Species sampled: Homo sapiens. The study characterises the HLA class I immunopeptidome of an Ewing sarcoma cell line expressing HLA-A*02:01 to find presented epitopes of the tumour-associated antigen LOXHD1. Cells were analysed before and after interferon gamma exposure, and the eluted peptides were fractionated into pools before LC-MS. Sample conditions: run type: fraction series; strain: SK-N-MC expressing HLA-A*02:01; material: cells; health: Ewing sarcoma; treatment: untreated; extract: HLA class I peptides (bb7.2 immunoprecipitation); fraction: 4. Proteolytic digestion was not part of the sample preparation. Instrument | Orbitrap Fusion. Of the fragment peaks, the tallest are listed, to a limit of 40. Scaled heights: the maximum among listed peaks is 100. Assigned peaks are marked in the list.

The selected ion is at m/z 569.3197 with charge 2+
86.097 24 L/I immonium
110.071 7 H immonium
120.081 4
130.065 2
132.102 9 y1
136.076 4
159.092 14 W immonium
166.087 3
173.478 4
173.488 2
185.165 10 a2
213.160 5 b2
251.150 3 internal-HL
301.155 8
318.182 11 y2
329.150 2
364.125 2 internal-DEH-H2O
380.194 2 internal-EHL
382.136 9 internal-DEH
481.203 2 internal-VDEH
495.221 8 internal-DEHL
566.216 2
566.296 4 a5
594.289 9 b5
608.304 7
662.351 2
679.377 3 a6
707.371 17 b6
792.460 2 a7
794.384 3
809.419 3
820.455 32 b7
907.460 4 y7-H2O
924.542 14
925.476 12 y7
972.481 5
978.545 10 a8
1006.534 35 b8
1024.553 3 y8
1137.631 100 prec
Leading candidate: LVDEHLLWL
Confidence in the match: near certain
Modifications: none; Mass error: +1.6 ppm; Bond coverage: 6 of 8